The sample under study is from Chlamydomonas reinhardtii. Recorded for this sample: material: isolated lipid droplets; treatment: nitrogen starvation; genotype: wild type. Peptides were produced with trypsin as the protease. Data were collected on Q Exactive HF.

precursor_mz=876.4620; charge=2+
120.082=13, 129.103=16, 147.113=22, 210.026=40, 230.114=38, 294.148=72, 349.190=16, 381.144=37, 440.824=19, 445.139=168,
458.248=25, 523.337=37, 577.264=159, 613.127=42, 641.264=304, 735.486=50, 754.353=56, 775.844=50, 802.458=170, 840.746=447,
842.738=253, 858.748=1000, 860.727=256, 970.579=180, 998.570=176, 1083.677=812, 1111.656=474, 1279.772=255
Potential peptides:
  TGAFVLGRPVLPVC[+47.9847]M[+15.9949]K (0.40)
Fragment assignments: 147.113 = y1; 294.148 = y2; 445.139 = y3; 641.264 = y5; 754.353 = y6; 230.114 = b3; 802.458 = b8; 998.570 = b10; 1111.656 = b11; 129.103 = y1-18; 381.144 = y3-64; 577.264 = y5-64; 970.579 = a10; 120.082 = imm. F